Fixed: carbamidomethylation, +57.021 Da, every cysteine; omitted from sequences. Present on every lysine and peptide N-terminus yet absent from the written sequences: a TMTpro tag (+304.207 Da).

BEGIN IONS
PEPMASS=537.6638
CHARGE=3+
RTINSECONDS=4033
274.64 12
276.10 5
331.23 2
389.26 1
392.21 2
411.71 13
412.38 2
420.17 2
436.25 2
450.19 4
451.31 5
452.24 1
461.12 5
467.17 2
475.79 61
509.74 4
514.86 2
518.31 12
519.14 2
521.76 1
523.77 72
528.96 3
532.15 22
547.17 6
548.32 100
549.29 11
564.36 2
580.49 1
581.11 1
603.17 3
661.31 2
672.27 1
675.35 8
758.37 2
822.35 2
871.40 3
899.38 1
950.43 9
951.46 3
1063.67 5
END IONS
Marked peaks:
548.32  y2+
475.79  b6++ or y6++
274.64  y2++
950.43  b6+
451.31  y1+
1063.67  b7+
951.46  b6+ 13C
758.37  y4-NH3+
436.25  b1+
331.23  y3++
452.24  y1+ 13C
Peptide call: MLLSSNIPK
Conf.: firm
Modifications: only the fixed ones; Molecular formula: C60[13C]14H129N13[15N]4O19S; Precursor error: -1.7 ppm; Intensity explained: 51%; Observed mass: 1609.970 Da

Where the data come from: Material from Homo sapiens was analysed. The study asks how extracellular matrix remodelling in heart failure changes the RNA-binding protein hnRNPC, its localisation to the sarcomeric Z-disk, and alternative splicing. The proteomics part uses hnRNPC immunoprecipitation and TMT-labelled quantitative proteomics. The proteins underwent trypsin digestion. Data were collected with CID fragmentation on Orbitrap Fusion Lumos. MS2 resolution: low (0.5 m/z tolerance).